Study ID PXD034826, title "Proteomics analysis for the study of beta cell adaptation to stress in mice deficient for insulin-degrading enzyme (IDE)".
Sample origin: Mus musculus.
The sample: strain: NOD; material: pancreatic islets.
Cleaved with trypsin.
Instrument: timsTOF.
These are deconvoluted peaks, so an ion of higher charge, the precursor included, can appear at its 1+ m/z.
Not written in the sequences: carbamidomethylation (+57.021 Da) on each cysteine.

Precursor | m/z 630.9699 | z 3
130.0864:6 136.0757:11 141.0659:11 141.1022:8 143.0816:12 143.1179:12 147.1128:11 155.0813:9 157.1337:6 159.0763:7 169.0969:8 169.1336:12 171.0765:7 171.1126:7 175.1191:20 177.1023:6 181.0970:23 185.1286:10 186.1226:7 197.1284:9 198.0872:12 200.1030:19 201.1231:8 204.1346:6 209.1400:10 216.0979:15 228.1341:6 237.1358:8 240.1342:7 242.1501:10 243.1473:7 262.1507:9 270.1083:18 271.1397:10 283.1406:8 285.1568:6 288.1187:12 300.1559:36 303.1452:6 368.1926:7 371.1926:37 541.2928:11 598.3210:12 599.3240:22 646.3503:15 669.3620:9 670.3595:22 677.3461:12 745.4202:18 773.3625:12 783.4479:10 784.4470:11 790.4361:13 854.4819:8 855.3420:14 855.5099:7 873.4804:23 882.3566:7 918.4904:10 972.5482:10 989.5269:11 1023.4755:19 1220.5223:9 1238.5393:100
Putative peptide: AVNTAPVPGQTPHDESDR
Conf.: toss-up
Not ruled out: n/a
Neutral mass: 1889.888 Da
Peak labels:
y11	1238.5393
y1	175.1191
a2	143.1179
y11-H2O	1220.5223
b2	171.1126
b4-H2O	368.1926
b3	285.1568